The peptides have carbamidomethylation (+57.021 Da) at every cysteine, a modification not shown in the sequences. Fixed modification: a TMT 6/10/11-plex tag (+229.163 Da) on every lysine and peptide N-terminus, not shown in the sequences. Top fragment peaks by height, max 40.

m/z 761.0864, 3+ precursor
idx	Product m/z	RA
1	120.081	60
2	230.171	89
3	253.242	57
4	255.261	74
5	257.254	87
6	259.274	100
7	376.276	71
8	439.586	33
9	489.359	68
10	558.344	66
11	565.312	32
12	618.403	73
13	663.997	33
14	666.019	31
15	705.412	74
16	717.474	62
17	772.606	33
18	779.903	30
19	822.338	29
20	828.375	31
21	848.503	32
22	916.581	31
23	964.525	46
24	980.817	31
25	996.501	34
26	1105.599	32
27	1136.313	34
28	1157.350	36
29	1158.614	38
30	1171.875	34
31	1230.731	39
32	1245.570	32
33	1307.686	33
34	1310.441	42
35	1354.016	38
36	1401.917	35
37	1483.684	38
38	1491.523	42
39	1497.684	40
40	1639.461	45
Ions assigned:
m/z 376.276: y(1)
m/z 489.359: y(2)
m/z 618.403: y(3)
m/z 717.474: y(4)
m/z 558.344: b(3)
m/z 705.412: b(4)
m/z 964.525: b(7)
m/z 120.081: F immonium
m/z 230.171: cleaved tag
Rank 1: SQIFSTAADGQTQVEIK (90%)
PTMs: only the fixed ones; Formula: C94[13C]8H167N23[15N]2O33; Calculated mass: 2280.2367 Da; Precursor error: +0.3 ppm; Matched intensity: 33%; Protein: Molecular chaperone DnaK (MGAL_10B029984, A0A8B6FW92); Position in protein: 467-483; Species: Mytilus galloprovincialis; Observed mass: 2280.237 Da; Residues whose order the peaks leave open: S1-I3, S5-A7, A8-Q13

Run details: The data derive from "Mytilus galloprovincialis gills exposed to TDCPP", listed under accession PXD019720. Sample: Mytilus galloprovincialis. Conditions of this sample: run type: fraction series; material: gills; mixed conditions: control, solvent control (acetone) and TDCPP 10 µg/L at 7 and 28 days; extract: high pH reversed-phase peptide fraction; fraction: fraction 5. The protease used was trypsin. For these measurements the instrument was LTQ Orbitrap Elite.